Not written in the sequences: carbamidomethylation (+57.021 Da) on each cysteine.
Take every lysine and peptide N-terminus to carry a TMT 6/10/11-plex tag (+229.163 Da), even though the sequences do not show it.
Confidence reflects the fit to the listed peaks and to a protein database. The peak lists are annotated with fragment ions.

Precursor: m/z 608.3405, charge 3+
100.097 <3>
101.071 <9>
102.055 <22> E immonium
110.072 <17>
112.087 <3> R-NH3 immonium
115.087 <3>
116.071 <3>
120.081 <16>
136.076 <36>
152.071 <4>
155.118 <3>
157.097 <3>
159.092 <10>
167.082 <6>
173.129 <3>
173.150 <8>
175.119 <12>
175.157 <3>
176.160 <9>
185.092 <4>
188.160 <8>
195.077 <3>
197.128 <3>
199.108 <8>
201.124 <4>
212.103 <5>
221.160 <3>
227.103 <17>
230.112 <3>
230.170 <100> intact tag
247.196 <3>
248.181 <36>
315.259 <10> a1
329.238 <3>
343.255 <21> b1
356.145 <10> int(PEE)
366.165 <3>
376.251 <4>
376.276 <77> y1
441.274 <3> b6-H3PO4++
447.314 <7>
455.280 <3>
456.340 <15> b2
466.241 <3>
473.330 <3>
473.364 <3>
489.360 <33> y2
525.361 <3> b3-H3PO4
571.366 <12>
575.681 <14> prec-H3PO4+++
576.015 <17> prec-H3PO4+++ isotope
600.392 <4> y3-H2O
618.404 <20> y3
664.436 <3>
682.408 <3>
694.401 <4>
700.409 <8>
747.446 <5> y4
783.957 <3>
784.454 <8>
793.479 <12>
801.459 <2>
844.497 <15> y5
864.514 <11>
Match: LLS(+79.97)REAPEELK
Confidence in the match: fairly high, 90%
Next best: -
PTMs: phosphorylation on S3
Chemical formula: C72[13C]8H138N17[15N]2O26P
Backbone bonds with an ion: 7 of 10
Precursor neutral mass: 1822.000 Da
Order taken from the database: S3-A6

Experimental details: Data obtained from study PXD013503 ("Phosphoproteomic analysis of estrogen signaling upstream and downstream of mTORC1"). In terms of species, the sample is from Homo sapiens. Experimental condition: strain: MCF-7; material: cells; mixed conditions: estrogen; estrogen plus rapamycin. Which instrument? Q Exactive.